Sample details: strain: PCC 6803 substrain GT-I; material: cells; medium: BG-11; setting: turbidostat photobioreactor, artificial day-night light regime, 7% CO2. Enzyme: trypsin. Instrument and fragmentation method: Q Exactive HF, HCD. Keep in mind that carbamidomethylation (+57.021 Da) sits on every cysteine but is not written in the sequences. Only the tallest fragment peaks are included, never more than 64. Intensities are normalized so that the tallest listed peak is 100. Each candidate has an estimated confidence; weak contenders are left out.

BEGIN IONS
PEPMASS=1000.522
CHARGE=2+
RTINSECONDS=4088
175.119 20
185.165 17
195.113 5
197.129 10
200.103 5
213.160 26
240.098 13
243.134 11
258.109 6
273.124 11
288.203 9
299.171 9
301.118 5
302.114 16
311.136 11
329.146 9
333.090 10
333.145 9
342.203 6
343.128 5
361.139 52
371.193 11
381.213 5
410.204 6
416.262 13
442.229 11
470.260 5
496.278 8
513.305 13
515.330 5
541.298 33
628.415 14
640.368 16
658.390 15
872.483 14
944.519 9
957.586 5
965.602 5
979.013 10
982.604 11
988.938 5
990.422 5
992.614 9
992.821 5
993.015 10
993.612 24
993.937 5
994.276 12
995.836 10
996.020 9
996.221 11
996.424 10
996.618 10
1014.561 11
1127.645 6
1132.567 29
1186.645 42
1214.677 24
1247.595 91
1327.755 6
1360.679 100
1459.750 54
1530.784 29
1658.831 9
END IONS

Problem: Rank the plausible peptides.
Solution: VLEQAVIDMQ[+0.9840]EDLVQLR
Chance of being right: 98%
Lower-ranked matches: none close

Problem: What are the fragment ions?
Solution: 175.119 = y1, 185.165 = a2, 200.103 = QA internal, 213.160 = b2, 240.098 = EQ-H2O internal, 243.134 = LE internal, 258.109 = EQ internal, 288.203 = y2, 299.171 = QAV internal, 311.136 = EQA-H2O internal, 329.146 = EQA internal, 342.203 = b3, 371.193 = LEQ internal, 416.262 = y3, 442.229 = LEQA internal, 470.260 = b4, 513.305 = a5, 515.330 = y4, 541.298 = b5, 628.415 = y5, 640.368 = b6, 872.483 = y7, 1132.567 = y9, 1247.595 = y10, 1360.679 = y11, 1459.750 = y12, 1530.784 = y13, 1658.831 = y14

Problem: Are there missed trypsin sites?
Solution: Zero missed sites.

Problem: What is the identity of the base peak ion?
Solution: The peak at m/z 1360.679 is y11: the last 11 residues (IDMQEDLVQLR), charge 1+.

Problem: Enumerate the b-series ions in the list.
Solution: b2, b3, b4, b5 and b6.